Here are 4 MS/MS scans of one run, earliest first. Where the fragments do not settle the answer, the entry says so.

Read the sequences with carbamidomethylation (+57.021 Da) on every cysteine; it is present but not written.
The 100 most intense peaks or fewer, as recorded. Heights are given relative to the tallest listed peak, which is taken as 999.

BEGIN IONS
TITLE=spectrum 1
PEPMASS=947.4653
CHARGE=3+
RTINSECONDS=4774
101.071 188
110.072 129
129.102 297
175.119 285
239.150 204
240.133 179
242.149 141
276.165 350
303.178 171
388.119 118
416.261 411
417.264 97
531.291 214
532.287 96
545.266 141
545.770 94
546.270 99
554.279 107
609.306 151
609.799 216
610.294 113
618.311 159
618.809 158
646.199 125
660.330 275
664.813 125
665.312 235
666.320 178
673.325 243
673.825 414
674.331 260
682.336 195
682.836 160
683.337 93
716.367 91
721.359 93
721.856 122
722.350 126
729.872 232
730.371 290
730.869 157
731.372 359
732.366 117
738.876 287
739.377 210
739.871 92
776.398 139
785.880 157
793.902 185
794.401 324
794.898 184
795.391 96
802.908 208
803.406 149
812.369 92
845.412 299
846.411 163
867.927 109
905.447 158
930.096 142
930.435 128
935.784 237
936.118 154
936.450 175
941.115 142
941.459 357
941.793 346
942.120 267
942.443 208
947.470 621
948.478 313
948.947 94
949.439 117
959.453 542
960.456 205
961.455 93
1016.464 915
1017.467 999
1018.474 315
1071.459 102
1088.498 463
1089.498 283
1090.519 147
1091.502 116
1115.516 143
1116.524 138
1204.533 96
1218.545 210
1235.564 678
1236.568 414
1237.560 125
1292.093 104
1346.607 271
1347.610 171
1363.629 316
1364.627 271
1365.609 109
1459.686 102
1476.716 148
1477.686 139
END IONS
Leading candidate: QKGTQLHEANQQLQFENNAEDLQR picked at isotope +1
Posterior probability: 90%
Chemical formula: C118H187N39O43; Protein match: Spectrin alpha chain, erythrocytic 1 (SPTA1, P02549)
Peak identities: a1 = 101.071 | immonium H = 110.072 | y1 = 175.119 | b2-H2O = 239.150 | b2-NH3 = 240.133 | internal QL = 242.149 | y2 = 303.178 | y3 = 416.261 | y3 13C = 417.264 | y4 = 531.291 | b10-H2O(2+) = 545.266 | b10-H2O(2+) 13C = 545.770 | b10-H2O(2+) 13C2 = 546.270 | b10(2+) = 554.279 | b11-H2O(2+) = 609.306 | b11-NH3(2+) = 609.799 | b11(2+) = 618.311 | b11(2+) 13C = 618.809 | y5 = 660.330 | b12-H2O(2+) = 673.325 | b12-NH3(2+) = 673.825 | b12-NH3(2+) 13C = 674.331 | b12(2+) = 682.336 | b12(2+) 13C = 682.836 | b12(2+) 13C2 = 683.337 | b13-H2O(2+) = 729.872 | b13-NH3(2+) = 730.371 | b13-NH3(2+) 13C = 730.869 | y6 = 731.372 | b13(2+) = 738.876 | b13(2+) 13C = 739.377 | b7-NH3 = 776.398 | b14-H2O(2+) = 793.902 | b14-NH3(2+) = 794.401 | b14-NH3(2+) 13C = 794.898 | b14(2+) = 802.908 | b14(2+) 13C = 803.406 | y7 = 845.412 | y7 13C = 846.411 | b15-NH3(2+) = 867.927 | b8-NH3 = 905.447 | parent-H2O(3+) = 941.115 | parent-NH3(3+) = 941.459 | parent-NH3(3+) 13C = 941.793 | parent-NH3(3+) 13C2 = 942.120 | y8 = 959.453 | y8 13C = 960.456 | y8 13C2 = 961.455 | y9-NH3 = 1071.459 | y9 = 1088.498 | y9 13C = 1089.498 | b19(2+) = 1090.519 | y10-NH3 = 1218.545 | y10 = 1235.564 | y10 13C = 1236.568 | y22(2+) = 1292.093 | y11-NH3 = 1346.607 | y11-NH3 13C = 1347.610 | y11 = 1363.629 | y11 13C = 1364.627 | y12-NH3 = 1459.686 | y12 = 1476.716

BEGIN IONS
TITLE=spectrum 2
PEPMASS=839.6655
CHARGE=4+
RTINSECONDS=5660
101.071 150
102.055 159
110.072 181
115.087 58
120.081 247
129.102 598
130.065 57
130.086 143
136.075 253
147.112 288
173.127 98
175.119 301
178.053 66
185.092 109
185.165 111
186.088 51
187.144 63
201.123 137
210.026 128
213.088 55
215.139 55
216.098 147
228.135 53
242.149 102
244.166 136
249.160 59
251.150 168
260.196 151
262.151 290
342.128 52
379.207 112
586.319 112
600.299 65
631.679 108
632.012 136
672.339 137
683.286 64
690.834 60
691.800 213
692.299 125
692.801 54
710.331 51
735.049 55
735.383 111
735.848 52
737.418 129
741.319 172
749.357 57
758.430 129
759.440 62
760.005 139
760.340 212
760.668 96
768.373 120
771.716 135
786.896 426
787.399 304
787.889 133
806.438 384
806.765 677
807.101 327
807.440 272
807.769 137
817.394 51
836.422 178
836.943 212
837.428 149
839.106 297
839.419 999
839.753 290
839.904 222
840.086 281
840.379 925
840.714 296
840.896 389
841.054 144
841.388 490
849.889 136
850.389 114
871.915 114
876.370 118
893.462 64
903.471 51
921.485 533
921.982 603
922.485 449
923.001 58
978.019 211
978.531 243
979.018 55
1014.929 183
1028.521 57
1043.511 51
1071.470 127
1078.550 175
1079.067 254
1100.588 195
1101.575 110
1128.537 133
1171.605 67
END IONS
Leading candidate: ETEQDRPSQNNTIGLVGQTDAPEVTREELK picked at isotope +1
Posterior probability: 55%
Other possibilities: ETEQDRPSQNN(+0.98)TIGLVGQTDAPEVTREELK (confidence 20%); ETEQDRPSQN(+0.98)NTIGLVGQTDAPEVTREELK (confidence 15%)
Protein match: Integrator complex subunit 2 (INTS2, Q9H0H0)
Peak identities (best match): immonium Q = 101.071 | a1 = 102.055 | y1-H2O = 129.102 | y1-NH3 = 130.086 | y1 = 147.112 | b2-H2O = 213.088 | y2 = 260.196 | b3-H2O = 342.128 | y6-H2O(2+) = 379.207 | y10(2+) = 586.319 | b12-H2O(2+) = 691.800 | b12-H2O(2+) 13C = 692.299 | b12-H2O(2+) 13C2 = 692.801 | b6-H2O = 741.319 | y14(2+) = 786.896 | y14(2+) 13C = 787.399 | y15(2+) = 836.422 | y17(2+) = 921.485 | y17(2+) 13C = 921.982 | y17(2+) 13C2 = 922.485 | y18(2+) = 978.019 | b9 = 1071.470 | y9 = 1100.588 | y10 = 1171.605

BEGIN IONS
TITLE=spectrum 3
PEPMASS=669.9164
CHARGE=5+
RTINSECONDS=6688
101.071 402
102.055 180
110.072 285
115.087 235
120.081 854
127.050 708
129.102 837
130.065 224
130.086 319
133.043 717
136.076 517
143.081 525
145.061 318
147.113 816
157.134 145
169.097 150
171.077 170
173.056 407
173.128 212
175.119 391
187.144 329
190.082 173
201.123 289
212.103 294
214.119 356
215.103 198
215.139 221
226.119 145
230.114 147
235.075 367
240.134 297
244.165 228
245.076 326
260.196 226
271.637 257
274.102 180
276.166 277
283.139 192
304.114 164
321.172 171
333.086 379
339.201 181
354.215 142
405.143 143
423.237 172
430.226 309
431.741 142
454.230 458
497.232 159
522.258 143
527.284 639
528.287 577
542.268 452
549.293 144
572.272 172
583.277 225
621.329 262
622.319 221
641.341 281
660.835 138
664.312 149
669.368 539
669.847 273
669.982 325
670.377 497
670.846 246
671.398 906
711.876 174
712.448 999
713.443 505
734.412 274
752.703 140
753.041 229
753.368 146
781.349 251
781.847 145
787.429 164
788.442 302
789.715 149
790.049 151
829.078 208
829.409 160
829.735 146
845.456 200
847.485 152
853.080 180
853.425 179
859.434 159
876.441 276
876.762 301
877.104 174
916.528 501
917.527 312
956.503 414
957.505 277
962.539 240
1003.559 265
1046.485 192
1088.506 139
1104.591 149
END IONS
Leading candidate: GDCGDTLAATQSLLM(+15.99)KHEALENDFAVHETR
Posterior probability: 90%
Chemical formula: C139H221N41O51S2; Error: +1.6 ppm; Protein match: Spectrin alpha chain, erythrocytic 1 (SPTA1, P02549)
Peak identities: immonium Q = 101.071 | immonium E = 102.055 | immonium H = 110.072 | immonium F = 120.081 | immonium C(cam) = 133.043 | a2 = 145.061 | b2 = 173.056 | y1 = 175.119 | y4(2+) = 271.637 | internal GDT = 274.102 | y2 = 276.166 | y5(2+) = 321.172 | b3 = 333.086 | y7(2+) = 430.226 | y4 = 542.268 | y5 = 641.341 | y19(3+) = 752.703 | y19(3+) 13C = 753.041 | y21(3+) = 829.078 | y21(3+) 13C = 829.409 | y7 = 859.434 | y23(3+) = 876.441 | y9 = 1088.506

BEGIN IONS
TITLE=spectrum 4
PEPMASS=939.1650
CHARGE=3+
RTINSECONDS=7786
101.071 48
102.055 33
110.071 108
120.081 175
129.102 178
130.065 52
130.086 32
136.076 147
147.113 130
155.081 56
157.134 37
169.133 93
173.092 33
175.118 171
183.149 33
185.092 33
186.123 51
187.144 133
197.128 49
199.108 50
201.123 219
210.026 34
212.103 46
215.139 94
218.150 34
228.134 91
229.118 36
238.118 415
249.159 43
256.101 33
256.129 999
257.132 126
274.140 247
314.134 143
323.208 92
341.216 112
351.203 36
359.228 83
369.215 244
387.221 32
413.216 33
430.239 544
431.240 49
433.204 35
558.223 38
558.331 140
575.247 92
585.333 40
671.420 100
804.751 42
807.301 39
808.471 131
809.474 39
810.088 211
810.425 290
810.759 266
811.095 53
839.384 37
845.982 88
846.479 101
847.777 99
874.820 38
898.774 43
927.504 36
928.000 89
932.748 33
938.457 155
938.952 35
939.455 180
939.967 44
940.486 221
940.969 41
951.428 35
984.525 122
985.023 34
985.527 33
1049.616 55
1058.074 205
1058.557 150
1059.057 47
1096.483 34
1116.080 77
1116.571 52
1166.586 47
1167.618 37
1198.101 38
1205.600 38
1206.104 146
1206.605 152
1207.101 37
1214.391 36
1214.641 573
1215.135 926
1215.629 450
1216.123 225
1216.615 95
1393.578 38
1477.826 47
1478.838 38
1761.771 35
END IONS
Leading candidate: ATTLPTDFNYNVDTLVQLHLKPGTR picked at isotope +1
Posterior probability: 90%
Chemical formula: C126H200N34O39; Protein match: Condensin complex subunit 2 (NCAPH, Q15003)
Peak identities: immonium Q = 101.071 | immonium H = 110.071 | immonium F = 120.081 | immonium Y = 136.076 | b2-H2O = 155.081 | b2 = 173.092 | y1 = 175.118 | internal TL-CO = 187.144 | internal TL-H2O = 197.128 | internal PT = 199.108 | internal TL = 215.139 | internal VQ = 228.134 | b3-H2O = 256.129 | b3-H2O 13C = 257.132 | b3 = 274.140 | internal PTD = 314.134 | internal LVQ = 341.216 | a4 = 359.228 | b4-H2O = 369.215 | b4 = 387.221 | y4-NH3 = 413.216 | y4 = 430.239 | y4 13C = 431.240 | y5 = 558.331 | internal PTDFN = 575.247 | b6 = 585.333 | y6 = 671.420 | y7 = 808.471 | y7 13C = 809.474 | y15(2+) = 845.982 | y15(2+) 13C = 846.479 | y16(2+) = 927.504 | y16(2+) 13C = 928.000 | y17(2+) = 984.525 | y17(2+) 13C = 985.023 | y17(2+) 13C2 = 985.527 | y9 = 1049.616 | y18(2+) = 1058.074 | y21-NH3(2+) = 1206.104 | y21-NH3(2+) 13C = 1206.605 | y21-NH3(2+) 13C2 = 1207.101 | y21(2+) = 1214.641 | y21(2+) 13C = 1215.135 | y21(2+) 13C2 = 1215.629 | y21(2+) 13C3 = 1216.123 | y13 = 1477.826 | y13 13C = 1478.838

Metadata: The sample material stems from Homo sapiens. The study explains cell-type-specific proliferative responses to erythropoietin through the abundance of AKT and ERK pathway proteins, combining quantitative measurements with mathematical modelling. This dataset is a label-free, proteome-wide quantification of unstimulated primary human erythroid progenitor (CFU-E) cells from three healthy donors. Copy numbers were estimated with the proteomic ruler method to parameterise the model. The sample: strain: primary erythroid progenitor (CFU-E) cells; material: whole cell lysate; clinical group: healthy donor; treatment: unstimulated, growth factor deprived; method: label-free LC-MS/MS, Q Exactive. The peptides result from digestion with trypsin. Frag. method: HCD.